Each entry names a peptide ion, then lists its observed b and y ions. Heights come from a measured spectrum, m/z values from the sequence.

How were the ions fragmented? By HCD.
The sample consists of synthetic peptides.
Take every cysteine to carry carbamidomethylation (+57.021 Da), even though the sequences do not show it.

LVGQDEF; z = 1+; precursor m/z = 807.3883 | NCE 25
595.236  100 = y5;
642.309  71 = b6;
513.267  33 = b5;
398.240  31 = b4;
213.160  21 = b2;
410.156  12 = y3;
538.214  9 = y4;
694.304  8 = y6;
166.086  3 = y1

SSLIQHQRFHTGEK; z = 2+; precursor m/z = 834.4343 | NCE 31
761.381  100 = b13(2+);
434.225  55 = y4;
288.155  48 = b3;
1139.570  47 = y9;
1234.644  40 = b10;
1267.629  39 = y10;
333.177  32 = y3;
747.402  32 = y12(2+);
1002.512  32 = y8;
874.453  28 = y7;
634.318  25 = y10(2+);
690.860  24 = y11(2+);
617.826  23 = b10(2+);
570.289  19 = y9(2+);
571.283  19 = y5;
666.357  19 = b6;
401.239  18 = b4;
696.860  18 = b12(2+);
1097.585  18 = b9;
794.416  17 = b7;
950.517  17 = b8;
718.352  16 = y6;
668.349  14 = b11(2+);
1380.713  12 = y11;
147.113  9 = y1;
175.071  6 = b2;
1335.692  5 = b11;
276.155  4 = y2;
529.298  4 = b5;
790.918  4 = y13(2+)

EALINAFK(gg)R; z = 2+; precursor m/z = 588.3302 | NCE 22
749.405  100 = y5;
314.171  38 = b3;
862.489  38 = y6;
488.290  28 = y7(2+);
635.362  27 = y4;
564.325  26 = y3;
201.087  18 = b2;
427.255  16 = b4;
431.748  12 = y6(2+);
975.573  9 = y7;
175.119  8 = y1;
417.257  8 = y2;
523.809  5 = y8(2+);
612.335  5 = b6;
541.298  4 = b5;
1001.541  4 = b8;
375.206  2 = y5(2+);
759.404  1 = b7

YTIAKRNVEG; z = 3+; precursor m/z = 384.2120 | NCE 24
443.759  100 = y8(2+);
494.283  95 = y9(2+);
773.426  33 = y7;
387.217  25 = y7(2+);
265.118  8 = b2;
702.389  8 = y6;
378.202  6 = b3;
574.294  6 = y5;
351.698  5 = y6(2+);
449.239  4 = b4;
473.777  4 = b8(2+);
538.298  3 = b9(2+);
205.082  2 = y2

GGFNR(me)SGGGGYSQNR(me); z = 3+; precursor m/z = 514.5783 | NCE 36
518.268  100 = y4;
640.808  34 = y12(2+);
861.396  32 = b10;
431.236  25 = y3;
714.342  21 = y13(2+);
303.178  17 = y2;
681.331  15 = y5;
189.135  14 = y1;
747.353  14 = b8;
804.375  13 = b9;
996.449  12 = y10;
690.332  10 = b7;
738.353  10 = y6;
115.050  8 = b2;
795.374  7 = y7;
583.787  5 = y11(2+);
633.310  5 = b6;
852.396  5 = y8;
909.417  5 = y9;
546.278  4 = b5;
262.119  3 = b3;
498.728  3 = y10(2+);
1024.459  3 = b11;
259.638  1 = y4(2+);
341.169  1 = y5(2+)

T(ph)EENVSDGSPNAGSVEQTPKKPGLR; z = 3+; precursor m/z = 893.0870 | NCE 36
442.277  100 = y4;
795.520  63 = y7;
839.965  50 = y16(2+);
896.568  26 = y8;
1013.022  25 = y20(2+);
1153.669  25 = y10;
911.992  20 = y18(2+);
570.372  19 = y5;
1024.626  18 = y9;
175.119  16 = y1;
1396.791  15 = y13;
698.899  13 = y13(2+);
969.506  8 = y19(2+);
345.224  6 = y3;
734.418  6 = y14(2+);
1252.737  6 = y11;
1339.769  6 = y12;
698.467  5 = y6

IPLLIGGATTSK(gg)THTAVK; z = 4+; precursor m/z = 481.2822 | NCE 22
543.799  100 = y9(2+);
594.323  78 = y10(2+);
493.275  64 = y8(2+);
603.679  60 = y17(3+);
686.863  49 = y13(2+);
396.551  47 = y10(3+);
664.439  40 = b7;
735.476  36 = b8;
437.312  32 = b4;
458.244  20 = y13(3+);
743.405  19 = y14(2+);
324.228  15 = b3;
658.352  15 = y12(2+);
362.868  14 = y9(3+);
629.841  14 = y11(2+);
211.144  13 = b2;
550.396  12 = b5;
571.328  10 = y16(3+);
420.230  9 = y11(3+);
607.418  9 = b6;
439.237  8 = y12(3+);
449.759  8 = y7(2+);
147.113  7 = y1;
799.947  7 = y15(2+);
656.373  6 = y6;
418.266  5 = y4;
329.186  4 = y8(3+);
495.939  4 = y14(3+);
555.325  4 = y5;
836.524  4 = b9;
985.543  3 = y8;
159.113  2 = y3(2+);
328.690  2 = y6(2+)

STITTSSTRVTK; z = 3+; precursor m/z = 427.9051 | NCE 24
490.772  100 = y9(2+);
547.314  98 = y10(2+);
440.248  26 = y8(2+);
189.087  24 = b2;
778.442  8 = y7;
597.838  7 = y11(2+);
879.489  7 = y8;
147.113  6 = y1;
389.725  6 = y7(2+);
691.410  3 = y6;
980.537  3 = y9;
403.219  2 = b4;
604.378  1 = y5

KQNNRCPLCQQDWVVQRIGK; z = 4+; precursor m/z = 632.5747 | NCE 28
771.849  100 = b12(2+);
700.446  86 = y6;
864.888  36 = b13(2+);
601.378  34 = y5;
799.515  34 = y7;
800.399  28 = y19(3+);
650.306  20 = b10(2+);
350.727  19 = y6(2+);
914.422  18 = b14(2+);
714.335  17 = b11(2+);
586.277  16 = b9(2+);
147.113  15 = y1;
400.261  15 = y7(2+);
493.301  15 = y8(2+);
506.261  15 = b8(2+);
473.319  8 = y4;
985.594  8 = y8;
204.134  7 = y2;
514.901  7 = b12(3+);
794.395  7 = b19(3+);
775.388  5 = b18(3+);
863.956  5 = y14(2+);
576.928  4 = b13(3+);
758.888  4 = y12(2+);
1100.621  4 = y9;
301.193  3 = y5(2+)

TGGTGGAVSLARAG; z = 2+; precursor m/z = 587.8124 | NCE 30
574.331  100 = y6;
858.479  77 = y10;
673.399  67 = y7;
159.076  54 = b2;
216.098  50 = b3;
801.458  41 = y9;
1016.548  31 = y12;
744.436  29 = y8;
959.527  29 = y11;
374.215  21 = y4;
487.299  18 = y5;
317.146  13 = b4;
303.178  11 = y3;
1073.570  11 = y13;
502.226  8 = b7;
537.289  6 = y13(2+);
601.294  6 = b8;
374.167  5 = b5;
508.778  5 = y12(2+);
480.267  4 = y11(2+);
431.188  3 = b6;
514.778  3 = b12(2+);
550.296  2 = b13(2+)

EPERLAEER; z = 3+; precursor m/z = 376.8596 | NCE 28
433.204  100 = y3;
304.162  72 = y2;
387.217  67 = y6(2+);
504.241  59 = y4;
175.119  45 = y1;
451.738  32 = y7(2+);
617.325  14 = y5;
500.265  12 = y8(2+)